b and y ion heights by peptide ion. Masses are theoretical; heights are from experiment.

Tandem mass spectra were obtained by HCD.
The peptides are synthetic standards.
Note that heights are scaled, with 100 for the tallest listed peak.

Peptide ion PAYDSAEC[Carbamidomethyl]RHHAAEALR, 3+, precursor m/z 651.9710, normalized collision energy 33
m/z 169.097 | relInt 39 | annotation b2
m/z 175.119 | relInt 13 | annotation y1
m/z 332.160 | relInt 6 | annotation b3
m/z 359.240 | relInt 8 | annotation y3
m/z 384.212 | relInt 7 | annotation y7++
m/z 447.187 | relInt 9 | annotation b4
m/z 452.741 | relInt 2 | annotation y8++
m/z 488.283 | relInt 2 | annotation y4
m/z 530.792 | relInt 3 | annotation y9++
m/z 559.320 | relInt 8 | annotation y5
m/z 610.807 | relInt 20 | annotation y10++
m/z 630.357 | relInt 12 | annotation y6
m/z 662.778 | relInt 3 | annotation b11++
m/z 675.328 | relInt 9 | annotation y11++
m/z 698.297 | relInt 2 | annotation b12++
m/z 710.847 | relInt 12 | annotation y12++
m/z 754.363 | relInt 70 | annotation y13++
m/z 767.416 | relInt 7 | annotation y7
m/z 798.336 | relInt 3 | annotation b14++
m/z 811.876 | relInt 51 | annotation y14++
m/z 833.855 | relInt 3 | annotation b15++
m/z 893.408 | relInt 100 | annotation y15++
m/z 904.475 | relInt 8 | annotation y8
m/z 928.926 | relInt 88 | annotation y16++
m/z 1187.490 | relInt 4 | annotation b10

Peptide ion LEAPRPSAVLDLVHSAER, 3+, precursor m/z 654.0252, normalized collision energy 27
m/z 175.119 | relInt 10 | annotation y1
m/z 243.134 | relInt 20 | annotation b2
m/z 300.148 | relInt 60 | annotation y5++
m/z 349.683 | relInt 20 | annotation y6++
m/z 406.225 | relInt 10 | annotation y7++
m/z 462.231 | relInt 40 | annotation y4
m/z 520.280 | relInt 10 | annotation y9++
m/z 575.317 | relInt 60 | annotation b11++
m/z 599.290 | relInt 100 | annotation y5
m/z 631.859 | relInt 20 | annotation b12++
m/z 698.358 | relInt 40 | annotation y6
m/z 749.922 | relInt 20 | annotation b14++
m/z 859.471 | relInt 20 | annotation y16++
m/z 893.478 | relInt 10 | annotation b17++
m/z 921.515 | relInt 50 | annotation b9
m/z 926.469 | relInt 20 | annotation y8
m/z 1149.626 | relInt 50 | annotation b11
m/z 1262.710 | relInt 20 | annotation b12
m/z 1361.779 | relInt 20 | annotation b13

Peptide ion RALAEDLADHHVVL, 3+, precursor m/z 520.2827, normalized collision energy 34
m/z 132.102 | relInt 38 | annotation y1
m/z 228.146 | relInt 1 | annotation b2
m/z 231.170 | relInt 16 | annotation y2
m/z 271.158 | relInt 2 | annotation b5++
m/z 328.672 | relInt 2 | annotation b6++
m/z 341.230 | relInt 6 | annotation b3
m/z 412.267 | relInt 16 | annotation b4
m/z 452.256 | relInt 2 | annotation y8++
m/z 541.309 | relInt 15 | annotation b5
m/z 546.775 | relInt 29 | annotation b10++
m/z 604.357 | relInt 3 | annotation y5
m/z 615.305 | relInt 100 | annotation b11++
m/z 656.336 | relInt 79 | annotation b6
m/z 664.839 | relInt 28 | annotation b12++
m/z 714.373 | relInt 9 | annotation b13++
m/z 719.383 | relInt 3 | annotation y6
m/z 769.420 | relInt 9 | annotation b7
m/z 790.421 | relInt 5 | annotation y7
m/z 840.457 | relInt 2 | annotation b8
m/z 955.484 | relInt 18 | annotation b9
m/z 1092.543 | relInt 33 | annotation b10